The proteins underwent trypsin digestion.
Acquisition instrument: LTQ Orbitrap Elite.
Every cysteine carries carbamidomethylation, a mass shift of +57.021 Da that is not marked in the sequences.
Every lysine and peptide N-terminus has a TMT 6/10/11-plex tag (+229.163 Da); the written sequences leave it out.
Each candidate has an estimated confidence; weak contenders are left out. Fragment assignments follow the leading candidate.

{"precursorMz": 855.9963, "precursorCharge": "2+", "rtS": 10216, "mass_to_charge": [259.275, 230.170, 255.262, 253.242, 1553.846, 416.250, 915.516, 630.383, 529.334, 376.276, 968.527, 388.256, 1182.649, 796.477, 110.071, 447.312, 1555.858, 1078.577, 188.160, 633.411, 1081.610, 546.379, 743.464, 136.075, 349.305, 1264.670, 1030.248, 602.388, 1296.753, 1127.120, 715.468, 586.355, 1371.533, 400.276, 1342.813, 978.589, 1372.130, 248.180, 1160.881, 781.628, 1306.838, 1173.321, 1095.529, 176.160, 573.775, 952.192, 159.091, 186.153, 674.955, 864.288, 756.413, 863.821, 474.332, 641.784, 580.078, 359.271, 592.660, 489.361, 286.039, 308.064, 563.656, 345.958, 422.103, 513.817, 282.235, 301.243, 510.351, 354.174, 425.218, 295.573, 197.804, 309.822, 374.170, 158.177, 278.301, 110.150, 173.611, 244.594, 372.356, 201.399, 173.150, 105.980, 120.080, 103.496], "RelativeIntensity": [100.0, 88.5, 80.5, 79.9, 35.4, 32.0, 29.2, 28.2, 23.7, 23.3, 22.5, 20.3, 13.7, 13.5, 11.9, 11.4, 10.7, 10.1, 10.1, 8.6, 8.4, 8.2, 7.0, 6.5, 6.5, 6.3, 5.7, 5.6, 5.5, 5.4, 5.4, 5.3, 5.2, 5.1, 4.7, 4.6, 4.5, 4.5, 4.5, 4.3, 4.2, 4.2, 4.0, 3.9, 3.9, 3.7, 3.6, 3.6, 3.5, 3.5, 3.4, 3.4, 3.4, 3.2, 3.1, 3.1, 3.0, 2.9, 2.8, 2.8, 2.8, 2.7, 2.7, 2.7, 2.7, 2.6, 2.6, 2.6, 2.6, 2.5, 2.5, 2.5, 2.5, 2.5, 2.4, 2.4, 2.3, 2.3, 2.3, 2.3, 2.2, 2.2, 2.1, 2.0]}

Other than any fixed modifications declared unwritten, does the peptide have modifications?
Negative.

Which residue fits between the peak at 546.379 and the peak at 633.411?
Gap of 87.032 observed, consistent with residue mass 87.032 for serine (S).

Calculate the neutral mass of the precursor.
1709.978 Da, i.e. (m/z − 1.00728) × 2.

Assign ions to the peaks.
{"y1": 376.276, "y2": 447.312, "y3": 546.379, "y4": 633.411, "y5": 796.477, "y7": 968.527, "y8": 1081.610, "y9": 1182.649, "b1": 416.250, "b2": 529.334, "b3": 630.383, "b4": 743.464, "b6": 915.516, "b7": 1078.577, "b9": 1264.670, "a1": 388.256, "a3": 602.388, "a4": 715.468, "immonium Y": 136.075, "immonium W": 159.091, "tag ion": 230.170}

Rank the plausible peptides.
WLTIGDYSVAK
Certainty: secure

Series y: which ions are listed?
y1, y2, y3, y4, y5, y7, y8 and y9.

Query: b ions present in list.
b1, b2, b3, b4, b6, b7 and b9.

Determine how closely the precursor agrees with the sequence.
That is an error of +1.3 ppm, since the calculated m/z is 855.9952.

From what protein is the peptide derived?
A-kinase anchor protein 14 (MGAL_10B037003, A0A8B6G407), residues 67 to 77; it is shared, with other genes numbering 1.